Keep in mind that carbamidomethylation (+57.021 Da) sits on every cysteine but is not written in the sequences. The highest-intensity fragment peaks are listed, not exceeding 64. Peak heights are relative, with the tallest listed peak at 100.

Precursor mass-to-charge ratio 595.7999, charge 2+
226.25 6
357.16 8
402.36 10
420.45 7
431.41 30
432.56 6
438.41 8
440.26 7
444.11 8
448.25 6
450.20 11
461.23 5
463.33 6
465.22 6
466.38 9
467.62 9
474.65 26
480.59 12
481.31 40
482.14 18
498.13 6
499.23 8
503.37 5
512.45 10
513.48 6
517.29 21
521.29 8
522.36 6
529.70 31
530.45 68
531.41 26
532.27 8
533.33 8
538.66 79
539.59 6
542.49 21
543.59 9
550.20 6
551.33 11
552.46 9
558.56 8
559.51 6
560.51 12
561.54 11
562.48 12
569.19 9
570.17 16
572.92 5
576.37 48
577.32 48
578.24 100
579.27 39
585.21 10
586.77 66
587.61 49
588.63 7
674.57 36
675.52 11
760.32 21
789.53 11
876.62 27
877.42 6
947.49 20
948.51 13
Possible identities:
* DKASDAGDKQR (prob. 99%)
Modifications: none | Monoisotopic mass: 1189.5687 Da | Precursor mass error: +13.9 ppm | Explained intensity: 33% | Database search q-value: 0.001 | Species: Mus musculus | Order not shown by the fragments: A6-D8, K9-R11
Annotation:
- y10++, 538.66
- prec-H2O++, 586.77
- y6, 674.57
- y3, 431.41
- y8, 876.62
- y9++, 474.65
- b5, 517.29
- b8, 760.32
- y9, 947.49
- y9 13C, 948.51
- y6 13C, 675.52
- y7, 789.53
- b4, 402.36
- b5-H2O, 499.23
- b2-H2O, 226.25
- y3 13C, 432.56

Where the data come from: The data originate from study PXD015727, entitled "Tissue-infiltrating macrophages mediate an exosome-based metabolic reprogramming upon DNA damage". Taxon: Mus musculus. The digesting enzyme was trypsin. Source instrument: LTQ Orbitrap. Fragment tolerance: 0.5 m/z.